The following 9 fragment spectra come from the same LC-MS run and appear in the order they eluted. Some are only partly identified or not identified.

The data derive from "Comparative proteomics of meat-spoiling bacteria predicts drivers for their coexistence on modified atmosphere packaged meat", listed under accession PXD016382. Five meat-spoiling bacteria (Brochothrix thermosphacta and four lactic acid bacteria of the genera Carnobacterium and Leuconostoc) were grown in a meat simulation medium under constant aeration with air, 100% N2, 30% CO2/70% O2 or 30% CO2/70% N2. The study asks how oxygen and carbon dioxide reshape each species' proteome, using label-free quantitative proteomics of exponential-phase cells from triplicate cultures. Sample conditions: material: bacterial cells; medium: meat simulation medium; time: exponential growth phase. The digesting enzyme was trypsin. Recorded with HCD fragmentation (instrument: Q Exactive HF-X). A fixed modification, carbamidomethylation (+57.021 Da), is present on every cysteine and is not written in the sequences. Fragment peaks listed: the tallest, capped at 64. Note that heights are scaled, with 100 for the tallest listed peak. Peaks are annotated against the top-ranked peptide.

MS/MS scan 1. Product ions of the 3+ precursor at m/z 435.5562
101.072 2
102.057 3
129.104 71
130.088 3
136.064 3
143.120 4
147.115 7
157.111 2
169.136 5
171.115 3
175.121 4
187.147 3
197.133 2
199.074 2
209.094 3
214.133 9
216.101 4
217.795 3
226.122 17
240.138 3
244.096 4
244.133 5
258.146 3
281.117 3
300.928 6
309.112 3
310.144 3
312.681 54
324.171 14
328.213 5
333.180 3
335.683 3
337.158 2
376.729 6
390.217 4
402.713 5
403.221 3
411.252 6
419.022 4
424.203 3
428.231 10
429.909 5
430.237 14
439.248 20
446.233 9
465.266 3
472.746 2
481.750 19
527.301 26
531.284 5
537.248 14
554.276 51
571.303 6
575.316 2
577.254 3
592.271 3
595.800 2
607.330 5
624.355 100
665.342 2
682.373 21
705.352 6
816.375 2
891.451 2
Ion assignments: 102.057 (imm. E); 129.104 (y1-H2O); 130.088 (y1-NH3); 147.115 (y1); 216.101 (a2); 244.096 (b2); 258.146 (y2-H2O); 333.180 (y3); 402.713 (y7++); 446.233 (y8++); 472.746 (y9-H2O++); 481.750 (y9++); 531.284 (y10++); 577.254 (y5); 595.800 (y11++); 705.352 (y6); 891.451 (y8)
Peptide call: NEVASVKEDGEK (very likely, 90%)
Chemical formula: C53H89N15O23
Bonds covered: 9 of 11

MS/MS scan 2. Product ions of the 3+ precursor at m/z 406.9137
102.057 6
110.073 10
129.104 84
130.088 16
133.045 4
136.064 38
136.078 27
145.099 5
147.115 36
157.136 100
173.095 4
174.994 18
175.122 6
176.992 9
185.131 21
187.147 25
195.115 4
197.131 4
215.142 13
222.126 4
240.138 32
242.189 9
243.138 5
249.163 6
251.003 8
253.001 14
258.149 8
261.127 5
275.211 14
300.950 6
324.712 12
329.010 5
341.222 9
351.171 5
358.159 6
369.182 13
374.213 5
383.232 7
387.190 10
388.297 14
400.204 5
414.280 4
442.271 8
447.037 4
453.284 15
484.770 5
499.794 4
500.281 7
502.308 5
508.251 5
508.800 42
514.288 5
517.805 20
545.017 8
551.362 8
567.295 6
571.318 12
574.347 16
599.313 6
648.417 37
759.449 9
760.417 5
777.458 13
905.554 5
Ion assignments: 102.057 (imm. E); 129.104 (y1-H2O); 130.088 (y1-NH3); 136.078 (imm. Y); 147.115 (y1); 157.136 (a2); 185.131 (b2); 215.142 (int(IE-CO)); 240.138 (int(EK-H2O)); 242.189 (int(LK)); 243.138 (int(IE)); 258.149 (int(EK)); 261.127 (int(PY)); 275.211 (y2); 324.712 (y5++); 369.182 (int(EKE-H2O)); 374.213 (int(PYL)); 383.232 (y9+++); 387.190 (int(EKE)); 388.297 (y3); 414.280 (a4); 442.271 (b4); 453.284 (y7++); 500.281 (int(IEKE)); 502.308 (int(PYLK)); 508.800 (y8-H2O++); 517.805 (y8++); 551.362 (y4); 571.318 (b5); 574.347 (y9++); 648.417 (y5); 759.449 (y6-H2O); 777.458 (y6); 905.554 (y7)
Peptide call: AIEKEPYLKK (toss-up, 50%); or ALEKEPYLKK (toss-up, 50%)

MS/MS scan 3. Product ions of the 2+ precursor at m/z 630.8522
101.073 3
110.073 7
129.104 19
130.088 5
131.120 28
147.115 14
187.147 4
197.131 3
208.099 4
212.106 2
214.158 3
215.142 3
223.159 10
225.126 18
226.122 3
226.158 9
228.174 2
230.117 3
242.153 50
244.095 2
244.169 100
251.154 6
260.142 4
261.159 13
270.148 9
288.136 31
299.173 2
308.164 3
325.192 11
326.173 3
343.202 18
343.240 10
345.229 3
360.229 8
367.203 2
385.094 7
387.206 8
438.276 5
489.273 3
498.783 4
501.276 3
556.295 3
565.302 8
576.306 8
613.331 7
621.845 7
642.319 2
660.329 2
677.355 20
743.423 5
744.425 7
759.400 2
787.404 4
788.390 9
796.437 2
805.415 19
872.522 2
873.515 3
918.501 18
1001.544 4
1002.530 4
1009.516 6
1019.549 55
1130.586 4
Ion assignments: 101.073 (imm. Q); 129.104 (y1-H2O); 130.088 (y1-NH3); 147.115 (y1); 187.147 (int(TL-CO)); 197.131 (int(TL-H2O)); 212.106 (int(QT-H2O)); 214.158 (a2); 215.142 (int(TL)); 225.126 (b2-NH3); 230.117 (int(QT)); 242.153 (b2); 261.159 (y2); 325.192 (b3-H2O); 326.173 (b3-NH3); 343.202 (b3); 360.229 (y3); 438.276 (b4-H2O); 489.273 (y4); 501.276 (y9-H2O++); 565.302 (y10-H2O++); 576.306 (y5); 621.845 (parent-H2O++); 660.329 (y6-NH3); 677.355 (y6); 787.404 (y7-H2O); 788.390 (y7-NH3); 805.415 (y7); 918.501 (y8); 1001.544 (y9-H2O); 1002.530 (y9-NH3); 1019.549 (y9); 1130.586 (y10-NH3)
Peptide call: LQTLQTSEVNK (near certain, 99%)
Chemical formula: C53H93N15O20
Bonds covered: 9 of 10

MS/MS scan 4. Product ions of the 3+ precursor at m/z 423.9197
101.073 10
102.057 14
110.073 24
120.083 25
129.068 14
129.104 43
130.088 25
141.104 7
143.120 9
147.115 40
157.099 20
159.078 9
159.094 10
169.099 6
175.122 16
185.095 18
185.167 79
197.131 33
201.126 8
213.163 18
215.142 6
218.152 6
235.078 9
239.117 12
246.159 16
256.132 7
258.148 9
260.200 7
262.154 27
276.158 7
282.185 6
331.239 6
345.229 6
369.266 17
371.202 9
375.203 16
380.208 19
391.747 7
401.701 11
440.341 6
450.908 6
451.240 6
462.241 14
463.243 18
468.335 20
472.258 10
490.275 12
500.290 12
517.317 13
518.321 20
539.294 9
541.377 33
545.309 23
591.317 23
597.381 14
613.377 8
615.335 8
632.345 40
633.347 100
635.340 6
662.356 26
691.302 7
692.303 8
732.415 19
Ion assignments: 101.073 (imm. Q); 102.057 (imm. E); 175.122 (y1); 246.159 (y2); 369.266 (b3); 375.203 (y3); 440.341 (a4); 468.335 (b4); 545.309 (y5); 597.381 (b5)
Peptide call: RIVVEQGIEAR (very likely, 90%)
Chemical formula: C54H96N18O17
Bonds covered: 7 of 10

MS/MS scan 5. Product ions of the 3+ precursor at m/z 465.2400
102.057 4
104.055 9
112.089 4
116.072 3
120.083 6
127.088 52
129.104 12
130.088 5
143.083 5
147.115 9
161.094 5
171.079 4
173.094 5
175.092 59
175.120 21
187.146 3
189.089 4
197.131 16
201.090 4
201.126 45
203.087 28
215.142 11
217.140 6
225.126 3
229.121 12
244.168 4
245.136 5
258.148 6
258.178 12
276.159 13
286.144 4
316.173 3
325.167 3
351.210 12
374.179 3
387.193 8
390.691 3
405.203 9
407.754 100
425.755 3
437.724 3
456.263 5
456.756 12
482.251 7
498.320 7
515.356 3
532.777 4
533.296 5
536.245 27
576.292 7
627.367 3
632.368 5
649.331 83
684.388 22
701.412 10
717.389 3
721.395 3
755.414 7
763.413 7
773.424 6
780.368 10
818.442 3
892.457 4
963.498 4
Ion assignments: 102.057 (a1); 104.055 (imm. M); 129.104 (y1-H2O); 130.088 (y1-NH3); 147.115 (y1); 215.142 (a2); 225.126 (b2-H2O); 258.148 (y2-H2O); 276.159 (y2); 437.724 (y7-H2O++); 482.251 (y8++); 532.777 (y9++); 533.296 (y4); 576.292 (y10++); 632.368 (y5); 763.413 (y6); 892.457 (y7); 963.498 (y8)
Peptide call: ELSTAEMVEKEK (likely, 80%); or ELSTAEMVKEEK (long shot, 5%)

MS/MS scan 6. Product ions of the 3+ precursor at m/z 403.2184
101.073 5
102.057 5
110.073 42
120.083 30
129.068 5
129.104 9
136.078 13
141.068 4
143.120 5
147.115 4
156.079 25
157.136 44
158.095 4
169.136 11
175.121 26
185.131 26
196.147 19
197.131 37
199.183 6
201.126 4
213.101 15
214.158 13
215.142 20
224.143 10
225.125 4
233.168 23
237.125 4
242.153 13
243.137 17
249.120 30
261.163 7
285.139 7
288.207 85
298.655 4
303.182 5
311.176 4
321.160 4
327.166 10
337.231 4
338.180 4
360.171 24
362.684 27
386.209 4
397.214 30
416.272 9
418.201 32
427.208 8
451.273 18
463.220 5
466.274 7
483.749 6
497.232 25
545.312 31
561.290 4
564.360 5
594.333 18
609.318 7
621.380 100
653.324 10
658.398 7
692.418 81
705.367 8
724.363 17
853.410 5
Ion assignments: 101.073 (a1); 102.057 (imm. E); 136.078 (imm. Y); 158.095 (y1-NH3); 175.121 (y1); 214.158 (a2); 224.143 (b2-H2O); 225.125 (b2-NH3); 242.153 (b2); 285.139 (y7+++); 321.160 (y2-NH3); 327.166 (y5++); 338.180 (y2); 397.214 (parent-H2O+++); 418.201 (y7-H2O++); 427.208 (y7++); 451.273 (y3); 483.749 (y8++); 653.324 (y5); 853.410 (y7)
Peptide call: QLLAESDIYR (very likely, 90%)
Chemical formula: C53H86N14O18
Bonds covered: 6 of 9

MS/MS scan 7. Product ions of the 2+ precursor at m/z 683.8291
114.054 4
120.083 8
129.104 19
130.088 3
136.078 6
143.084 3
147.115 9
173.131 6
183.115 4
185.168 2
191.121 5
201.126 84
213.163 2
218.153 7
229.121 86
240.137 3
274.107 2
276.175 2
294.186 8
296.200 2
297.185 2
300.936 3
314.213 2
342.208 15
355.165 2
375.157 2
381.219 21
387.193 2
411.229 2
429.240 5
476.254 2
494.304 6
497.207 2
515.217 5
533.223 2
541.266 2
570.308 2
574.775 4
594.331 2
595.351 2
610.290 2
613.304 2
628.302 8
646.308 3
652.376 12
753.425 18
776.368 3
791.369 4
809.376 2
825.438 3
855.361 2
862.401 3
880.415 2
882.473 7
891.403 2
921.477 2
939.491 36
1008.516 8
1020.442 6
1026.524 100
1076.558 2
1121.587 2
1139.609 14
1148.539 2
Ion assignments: 120.083 (imm. F); 129.104 (y1-H2O); 130.088 (y1-NH3); 136.078 (imm. Y); 147.115 (y1); 191.121 (a2); 276.175 (y2-H2O); 294.186 (y2); 476.254 (b4); 574.775 (y9++); 613.304 (y5); 776.368 (y6); 891.403 (y7); 1020.442 (y8); 1148.539 (y9)
Peptide call: AFKEDYGFDFK (very likely, 90%)
Chemical formula: C66H87N13O19
Bonds covered: 7 of 10
Likely also present: DLISGETGTIYAK/2 at m/z 684.37, with 218.153 (y2); 229.121 (b2); 342.208 (b3); 381.219 (y3); 429.240 (b4); 494.304 (y4); 595.351 (y5); 652.376 (y6); 753.425 (y7); 882.473 (y8); 939.491 (y9); 1026.524 (y10); 1139.609 (y11)

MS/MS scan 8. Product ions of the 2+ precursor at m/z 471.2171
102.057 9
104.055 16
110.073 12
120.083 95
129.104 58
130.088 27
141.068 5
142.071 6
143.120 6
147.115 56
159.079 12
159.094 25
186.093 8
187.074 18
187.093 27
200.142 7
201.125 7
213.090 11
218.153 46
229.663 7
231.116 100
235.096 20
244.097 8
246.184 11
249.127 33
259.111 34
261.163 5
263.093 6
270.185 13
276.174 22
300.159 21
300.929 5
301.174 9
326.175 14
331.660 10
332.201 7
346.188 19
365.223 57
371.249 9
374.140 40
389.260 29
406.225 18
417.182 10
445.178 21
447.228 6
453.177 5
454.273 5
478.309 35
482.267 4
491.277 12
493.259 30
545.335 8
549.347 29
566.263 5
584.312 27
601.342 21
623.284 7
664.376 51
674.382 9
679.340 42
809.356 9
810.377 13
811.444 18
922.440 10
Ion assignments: 104.055 (imm. M); 120.083 (imm. F); 159.094 (imm. W); 235.096 (a2); 263.093 (b2); 331.660 (y6-NH3++); 346.188 (y4); 493.259 (y5); 679.340 (y6); 810.377 (y7)
Peptide call: MMWFGGGR (near certain, 99%)
Chemical formula: C42H60N12O9S2
Bonds covered: 4 of 7
Likely also present: FKLPDIGEGIHEGEIVK/4 at m/z 471.02, with 147.115 (y1); 246.184 (y2); 276.174 (b2); 389.260 (b3); 545.335 (y5); 601.342 (b5); 674.382 (y6); 811.444 (y7)

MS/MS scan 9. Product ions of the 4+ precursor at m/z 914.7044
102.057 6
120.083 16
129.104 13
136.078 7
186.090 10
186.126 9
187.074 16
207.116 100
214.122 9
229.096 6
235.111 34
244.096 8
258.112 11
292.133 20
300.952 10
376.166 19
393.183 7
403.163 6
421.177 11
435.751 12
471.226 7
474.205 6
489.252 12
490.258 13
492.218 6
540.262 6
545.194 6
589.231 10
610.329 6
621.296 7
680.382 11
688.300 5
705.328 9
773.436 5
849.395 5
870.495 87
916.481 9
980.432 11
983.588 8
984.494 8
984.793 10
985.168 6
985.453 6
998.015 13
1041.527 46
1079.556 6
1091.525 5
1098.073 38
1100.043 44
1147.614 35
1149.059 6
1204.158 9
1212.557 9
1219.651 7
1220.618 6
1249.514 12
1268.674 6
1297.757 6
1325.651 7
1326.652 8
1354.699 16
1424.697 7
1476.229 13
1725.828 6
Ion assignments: 102.057 (imm. E); 120.083 (imm. F); 129.104 (y1-H2O); 136.078 (imm. Y); 186.090 (int(AN)); 186.126 (int(NV-CO)); 187.074 (int(GE)); 207.116 (a2); 214.122 (int(NV)); 235.111 (b2); 244.096 (int(NE)); 258.112 (int(GEA)); 292.133 (b3); 393.183 (a4); 403.163 (b4-H2O); 421.177 (b4); 435.751 (y7++); 474.205 (b5-H2O); 492.218 (b5); 540.262 (int(PWQQ)); 589.231 (b6-NH3); 688.300 (b7-NH3); 705.328 (b7); 773.436 (y6); 870.495 (y7); 916.481 (y15++); 983.588 (y8); 984.494 (y25+++); 998.015 (y16++); 1041.527 (y17++); 1098.073 (y18++); 1147.614 (y19++); 1204.158 (y20++); 1249.514 (b12); 1268.674 (y21++); 1297.757 (y11); 1354.699 (y23++); 1476.229 (y25++)
Peptide call: SFGEANVNEGDEIVISYMEHHSNIIPWQQLAK (very likely, 90%)
Chemical formula: C162H243N43O52S
Bonds covered: 17 of 31